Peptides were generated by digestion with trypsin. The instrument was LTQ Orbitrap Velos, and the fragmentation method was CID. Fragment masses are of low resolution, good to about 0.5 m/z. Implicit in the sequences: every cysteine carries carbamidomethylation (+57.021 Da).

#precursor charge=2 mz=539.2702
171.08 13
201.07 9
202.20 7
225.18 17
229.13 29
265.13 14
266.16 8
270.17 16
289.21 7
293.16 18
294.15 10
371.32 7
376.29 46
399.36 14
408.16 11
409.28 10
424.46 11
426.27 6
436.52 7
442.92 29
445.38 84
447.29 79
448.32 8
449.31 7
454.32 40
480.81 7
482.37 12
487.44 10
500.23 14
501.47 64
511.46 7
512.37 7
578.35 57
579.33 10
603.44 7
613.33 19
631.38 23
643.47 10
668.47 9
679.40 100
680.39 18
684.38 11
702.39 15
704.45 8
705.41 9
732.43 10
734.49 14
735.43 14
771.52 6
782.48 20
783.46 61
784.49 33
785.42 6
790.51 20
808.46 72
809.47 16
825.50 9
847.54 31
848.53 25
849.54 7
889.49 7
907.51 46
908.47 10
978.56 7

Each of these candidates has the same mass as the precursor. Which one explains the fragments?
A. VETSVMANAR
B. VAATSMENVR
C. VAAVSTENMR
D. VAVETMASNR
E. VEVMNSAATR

Result: D, VAVETMASNR. Matched b and y ion counts: 3 for A, 5 for B, 4 for C, 15 for D and 3 for E.

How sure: very strong
Peak annotations: b2 (171.08), b3 (270.17), y2 (289.21), a4 (371.32), y3 (376.29), b4 (399.36), y4 (447.29), y4+i (448.32), y8^2 (454.32), y9-18^2 (480.81), b5-18 (482.37), b5 (500.23), y5 (578.35), y5+i (579.33), a6 (603.44), b6-18 (613.33), b6 (631.38), y6 (679.40), y6+i (680.39), b7-18 (684.38), b7 (702.39), b8-18 (771.52), y7 (808.46), y7+i (809.47), y8-18 (889.49), y8 (907.51), y8+i (908.47), y9 (978.56)